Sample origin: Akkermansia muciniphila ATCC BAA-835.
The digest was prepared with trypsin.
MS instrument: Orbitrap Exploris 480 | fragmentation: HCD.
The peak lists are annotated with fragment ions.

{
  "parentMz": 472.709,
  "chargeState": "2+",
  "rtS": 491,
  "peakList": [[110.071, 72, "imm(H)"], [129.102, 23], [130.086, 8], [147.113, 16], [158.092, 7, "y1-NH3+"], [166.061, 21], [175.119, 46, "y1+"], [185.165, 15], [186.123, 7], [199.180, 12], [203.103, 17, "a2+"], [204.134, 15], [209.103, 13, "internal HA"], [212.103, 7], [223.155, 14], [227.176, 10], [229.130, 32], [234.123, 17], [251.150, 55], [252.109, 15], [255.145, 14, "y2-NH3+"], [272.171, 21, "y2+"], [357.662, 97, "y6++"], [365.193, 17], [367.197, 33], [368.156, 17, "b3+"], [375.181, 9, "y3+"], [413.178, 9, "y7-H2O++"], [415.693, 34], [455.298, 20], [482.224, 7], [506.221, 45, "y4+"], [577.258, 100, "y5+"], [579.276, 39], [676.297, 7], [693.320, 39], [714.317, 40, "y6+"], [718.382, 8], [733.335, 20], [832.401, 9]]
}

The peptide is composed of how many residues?
Its length is 8 residues.

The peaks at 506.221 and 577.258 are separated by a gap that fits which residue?
Gap 71.037: alanine (A), residue mass 71.037.

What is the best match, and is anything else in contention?
TEHAMCPR
Conf.: very high, 99%
Further peaks fit a co-eluting peptide: LHNPDYGK/2 at m/z 472.24, with 147.113 (y1+) | 204.134 (y2+) | 251.150 (b2+) | 365.193 (b3+) | 367.197 (y3+) | 482.224 (y4+) | 579.276 (y5+) | 693.320 (y6+)